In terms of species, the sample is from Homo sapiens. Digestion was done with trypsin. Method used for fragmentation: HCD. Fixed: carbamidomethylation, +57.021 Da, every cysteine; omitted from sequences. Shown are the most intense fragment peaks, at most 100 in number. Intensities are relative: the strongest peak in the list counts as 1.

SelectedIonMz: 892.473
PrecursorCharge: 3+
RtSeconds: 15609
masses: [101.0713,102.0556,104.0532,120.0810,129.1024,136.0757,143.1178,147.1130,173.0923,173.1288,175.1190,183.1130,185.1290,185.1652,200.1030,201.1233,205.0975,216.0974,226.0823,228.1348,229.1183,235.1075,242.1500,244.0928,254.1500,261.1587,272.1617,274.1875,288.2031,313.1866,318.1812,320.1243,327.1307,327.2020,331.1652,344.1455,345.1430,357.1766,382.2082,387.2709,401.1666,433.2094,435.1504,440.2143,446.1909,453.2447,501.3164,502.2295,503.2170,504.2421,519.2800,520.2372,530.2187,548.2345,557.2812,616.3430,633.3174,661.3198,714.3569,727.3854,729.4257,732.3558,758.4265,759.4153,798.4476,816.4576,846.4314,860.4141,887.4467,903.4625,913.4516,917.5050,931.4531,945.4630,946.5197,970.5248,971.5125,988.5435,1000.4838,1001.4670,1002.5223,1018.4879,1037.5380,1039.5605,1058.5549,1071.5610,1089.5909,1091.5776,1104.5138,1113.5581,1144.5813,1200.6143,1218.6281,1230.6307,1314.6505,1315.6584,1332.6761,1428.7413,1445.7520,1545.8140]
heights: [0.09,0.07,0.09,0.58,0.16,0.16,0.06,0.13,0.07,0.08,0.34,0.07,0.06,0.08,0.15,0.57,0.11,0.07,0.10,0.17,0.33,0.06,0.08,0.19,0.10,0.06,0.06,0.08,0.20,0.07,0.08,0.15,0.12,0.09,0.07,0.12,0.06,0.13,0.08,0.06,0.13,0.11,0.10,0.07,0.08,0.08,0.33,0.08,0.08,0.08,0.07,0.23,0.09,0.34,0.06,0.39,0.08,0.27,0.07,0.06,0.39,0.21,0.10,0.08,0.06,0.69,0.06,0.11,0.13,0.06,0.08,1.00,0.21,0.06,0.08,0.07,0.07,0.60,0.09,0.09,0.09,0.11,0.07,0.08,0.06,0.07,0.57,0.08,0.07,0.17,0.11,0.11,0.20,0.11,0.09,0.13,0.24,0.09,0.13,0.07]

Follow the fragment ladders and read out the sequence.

The precursor at m/z 892.473 with charge 3+ has a neutral mass of 2674.397 Da.

The y series is read from the C-terminus and starts from water plus a proton (19.018):
y1 175.1190: +156.1012 = R
y2 288.2031: +113.0841 = L/I
y3 387.2709: +99.0678 = V
y4 501.3164: +114.0455 = N
y5 616.3430: +115.0266 = D
y6 729.4257: +113.0827 = L/I
y7 816.4576: +87.0319 = S
y8 917.5050: +101.0474 = T
y9 988.5435: +71.0385 = A
y10 1089.5909: +101.0474 = T
y11 1218.6281: +129.0372 = E
y12 1332.6761: +114.0480 = N
y13 1445.7520: +113.0759 = L/I
From the last y ion to the intact peptide (MH+): 1229.65 = unidentified residues

Here is the b series, read from the N-terminus and starting from a proton (1.007):
b2 229.1183: +228.1110 = a gap that fits D + L/I, or E + V, or M + P (order open)
b3 344.1455: +115.0272 = D
b4 401.1666: +57.0211 = G
b5 548.2345: +147.0679 = F
b6 661.3198: +113.0853 = L/I
b7 732.3558: +71.0360 = A
b8 860.4141: +128.0583 = Q
b9 931.4531: +71.0390 = A
b10 1018.4879: +87.0348 = S
b12 1230.6307: +212.1428 = a gap that fits L/I + V (order open)

Putting the steps together: [228.1110]DGFLAQAS[212.1428]LNETATSLDNVLR. This is not a full sequence. Each L may be isoleucine.

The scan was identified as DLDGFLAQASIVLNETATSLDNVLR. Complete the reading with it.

Gap 228.1110 -> DL (228.111)
Gap 212.1428 -> IV (212.152)
The peptide's calculated mass is 2674.381 Da.

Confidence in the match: confident, 99%
Marked peaks:
  175.1190 y_1 +R
  288.2031 y_2 +L
  387.2709 y_3 +V
  501.3164 y_4 +N
  616.3430 y_5 +D
  729.4257 y_6 +L
  816.4576 y_7 +S
  917.5050 y_8 +T
  988.5435 y_9 +A
  1089.5909 y_10 +T
  1218.6281 y_11 +E
  1332.6761 y_12 +N
  1445.7520 y_13 +L
  229.1183 b_2 +DL
  344.1455 b_3 +D
  401.1666 b_4 +G
  548.2345 b_5 +F
  661.3198 b_6 +L
  732.3558 b_7 +A
  860.4141 b_8 +Q
  931.4531 b_9 +A
  1018.4879 b_10 +S
  1230.6307 b_12 +IV
  798.4476 y_7-H2O
  970.5248 y_9-H2O
  971.5125 y_9-NH3
  1200.6143 y_11-H2O
  1315.6584 y_12-NH3
  1428.7413 y_13-NH3
  1001.4670 b_10-NH3
  1113.5581 b_11-H2O
  201.1233 a_2
  520.2372 a_5
  903.4625 a_9
  173.0923 internal TA
  185.1290 internal LA
  200.1030 internal AQ
  205.0975 internal GF
  216.0974 internal NE-CO
  226.0823 internal NE-H2O
  228.1348 internal LN
  244.0928 internal NE
  254.1500 internal ASI-H2O
  261.1587 internal FL
  272.1617 internal ASI
  313.1866 internal LAQ
  318.1812 internal GFL
  320.1243 internal DGF
  327.1307 internal NET-H2O
  327.2020 internal VLN
  345.1430 internal NET
  357.1766 internal LNE
  433.2094 internal LDGF
  101.0713 immonium Q
  102.0556 immonium E
  120.0810 immonium F